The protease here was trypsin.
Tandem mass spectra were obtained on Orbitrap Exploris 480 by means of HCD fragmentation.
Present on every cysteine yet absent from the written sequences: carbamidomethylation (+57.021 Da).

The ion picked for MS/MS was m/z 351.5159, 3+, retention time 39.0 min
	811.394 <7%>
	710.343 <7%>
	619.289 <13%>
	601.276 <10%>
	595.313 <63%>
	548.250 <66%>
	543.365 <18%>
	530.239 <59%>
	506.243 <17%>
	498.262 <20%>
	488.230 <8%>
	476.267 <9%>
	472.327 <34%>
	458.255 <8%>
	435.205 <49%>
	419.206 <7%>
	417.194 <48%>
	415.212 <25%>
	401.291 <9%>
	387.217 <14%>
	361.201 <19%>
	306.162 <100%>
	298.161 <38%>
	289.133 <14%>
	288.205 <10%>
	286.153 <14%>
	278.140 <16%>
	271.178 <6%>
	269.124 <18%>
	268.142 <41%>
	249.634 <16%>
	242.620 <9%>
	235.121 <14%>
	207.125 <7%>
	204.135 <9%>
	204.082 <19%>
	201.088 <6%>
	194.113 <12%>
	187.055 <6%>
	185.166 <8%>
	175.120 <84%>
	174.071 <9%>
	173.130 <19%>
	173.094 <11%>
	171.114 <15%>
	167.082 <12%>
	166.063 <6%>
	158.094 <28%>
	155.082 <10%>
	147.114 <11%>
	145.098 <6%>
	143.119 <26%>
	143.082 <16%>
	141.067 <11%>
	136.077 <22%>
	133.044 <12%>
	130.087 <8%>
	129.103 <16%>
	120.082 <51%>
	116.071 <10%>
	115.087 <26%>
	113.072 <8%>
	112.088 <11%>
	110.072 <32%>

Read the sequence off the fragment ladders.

Precursor neutral mass is 1051.526 Da (m/z 351.5159, charge state 3+).

For the y series, read from the C-terminus and start from water plus a proton (19.018):
y1 175.120: +156.102 = R
y2 361.201: +186.081 = W
y3 498.262: +137.061 = H
y4 595.313: +97.051 = P
y5 710.343: +115.030 = D
y6 811.394: +101.051 = T
MH+ exceeds the last y ion by 241.14, corresponding to a gap that may be L/I + Q (this step gives no order)

Sequence with mass gaps: <gap 241.14>TDPHWR.

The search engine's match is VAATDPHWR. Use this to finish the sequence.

241.14: VAA, 241.143 by calculation
Calculated mass 1051.520 Da; observed 1051.526 Da.

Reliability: 0.99
Ion assignments: 175.120 [y1] | 595.313 [y4] | 298.161 [y4^2] | 110.072 [immonium H] | 158.094 [y1-NH3] | 143.119 [a2] | 498.262 [y3] | 361.201 [y2] | 249.634 [y3^2] | 171.114 [b2] | 112.088 [immonium R-NH3] | 710.343 [y5] | 811.394 [y6]
Probably co-isolated: ERFDAEMR, charge 3, m/z 351.83; its peaks: 286.153 [b2] | 306.162 [y2] | 435.205 [y3] | 506.243 [y4] | 548.250 [b4] | 619.289 [b5]